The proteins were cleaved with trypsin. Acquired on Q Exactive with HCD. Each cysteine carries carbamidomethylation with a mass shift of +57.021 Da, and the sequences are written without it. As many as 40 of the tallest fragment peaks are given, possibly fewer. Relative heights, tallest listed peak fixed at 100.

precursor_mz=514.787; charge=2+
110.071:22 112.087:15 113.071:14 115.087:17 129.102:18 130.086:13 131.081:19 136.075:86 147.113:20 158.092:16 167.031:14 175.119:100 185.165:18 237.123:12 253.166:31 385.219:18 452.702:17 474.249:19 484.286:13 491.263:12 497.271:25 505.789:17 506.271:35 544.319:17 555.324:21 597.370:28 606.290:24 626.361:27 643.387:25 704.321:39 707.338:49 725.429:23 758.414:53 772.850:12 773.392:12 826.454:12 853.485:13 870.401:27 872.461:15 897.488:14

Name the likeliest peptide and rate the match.
RVAVEAPMR 0.99

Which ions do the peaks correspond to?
[(175.119, "y1"), (506.271, "precursor-NH3++"), (626.361, "b6"), (555.324, "b5"), (474.249, "y4"), (158.092, "y1-NH3"), (872.461, "y8"), (112.087, "R-NH3 immonium"), (773.392, "y7")]
Apparently also in the isolation window: GTYTDCAIK [z=2] - y1 147.113, y4 491.263, y5 606.290, y6 707.338, y7 870.401